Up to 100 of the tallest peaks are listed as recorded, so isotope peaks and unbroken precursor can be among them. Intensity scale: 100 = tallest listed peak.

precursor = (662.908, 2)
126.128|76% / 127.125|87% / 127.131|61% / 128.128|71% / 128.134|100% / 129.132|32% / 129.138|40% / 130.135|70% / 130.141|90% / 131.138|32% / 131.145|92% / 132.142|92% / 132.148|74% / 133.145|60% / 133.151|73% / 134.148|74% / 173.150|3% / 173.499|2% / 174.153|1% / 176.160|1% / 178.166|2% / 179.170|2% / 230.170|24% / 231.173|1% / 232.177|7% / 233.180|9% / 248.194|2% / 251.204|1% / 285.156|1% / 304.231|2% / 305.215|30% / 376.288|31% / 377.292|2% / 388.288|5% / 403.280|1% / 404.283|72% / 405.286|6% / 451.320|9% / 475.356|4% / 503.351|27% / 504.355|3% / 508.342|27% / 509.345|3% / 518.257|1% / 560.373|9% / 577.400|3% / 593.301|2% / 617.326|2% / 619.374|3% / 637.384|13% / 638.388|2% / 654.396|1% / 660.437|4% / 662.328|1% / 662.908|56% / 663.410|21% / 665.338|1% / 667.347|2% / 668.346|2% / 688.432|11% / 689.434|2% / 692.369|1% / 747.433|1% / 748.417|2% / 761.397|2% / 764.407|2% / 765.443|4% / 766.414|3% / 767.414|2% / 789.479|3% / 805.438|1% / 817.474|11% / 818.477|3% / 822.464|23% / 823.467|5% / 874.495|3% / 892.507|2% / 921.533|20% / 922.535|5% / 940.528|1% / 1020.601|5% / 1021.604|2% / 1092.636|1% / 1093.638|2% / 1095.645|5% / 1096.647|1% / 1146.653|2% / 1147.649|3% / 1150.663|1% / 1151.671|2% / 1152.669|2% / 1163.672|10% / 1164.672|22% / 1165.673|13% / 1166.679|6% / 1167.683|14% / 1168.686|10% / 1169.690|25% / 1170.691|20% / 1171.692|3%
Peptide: (+304.21)-VVGQEGK(+304.21) - firm, 99%
PTMs: a TMTpro tag on the N-terminus and a TMTpro tag on K7
Molecular formula: C46[13C]14H103N11[15N]4O17
Matched intensity: 86%
Bonds covered: 6 of 6
Precursor neutral mass: 1323.801 Da
Stretches of unproven order: none
Peak labels:
126.128	reporter ion
127.125	reporter ion
127.131	reporter ion
128.128	reporter ion
128.134	reporter ion
129.132	reporter ion
129.138	reporter ion
130.135	reporter ion
130.141	reporter ion
131.138	reporter ion
131.145	reporter ion
132.142	reporter ion
132.148	reporter ion
133.145	reporter ion
133.151	reporter ion
134.148	reporter ion
285.156	int VGQ
305.215	cleaved tag
376.288	a1
377.292	a1 iso1
404.283	b1
405.286	b1 iso1
451.320	y1
475.356	a2
503.351	b2
504.355	b2 iso1
508.342	y2
509.345	y2 iso1
560.373	b3
619.374	y3-H2O
637.384	y3
638.388	y3 iso1
654.396	p-NH3²⁺
660.437	a4
662.908	p²⁺
663.410	p²⁺ iso1
688.432	b4
689.434	b4 iso1
747.433	y4-H2O
748.417	y4-NH3
765.443	y4
789.479	a5
805.438	y5-NH3
817.474	b5
818.477	b5 iso1
822.464	y5
823.467	y5 iso1
874.495	b6
921.533	y6
922.535	y6 iso1

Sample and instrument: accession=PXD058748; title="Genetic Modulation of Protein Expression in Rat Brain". The origin of the sample is Rattus norvegicus. Sample details: material: whole brain. The peptides result from digestion with trypsin. MS2 spectra: HCD, acquired on Orbitrap Fusion.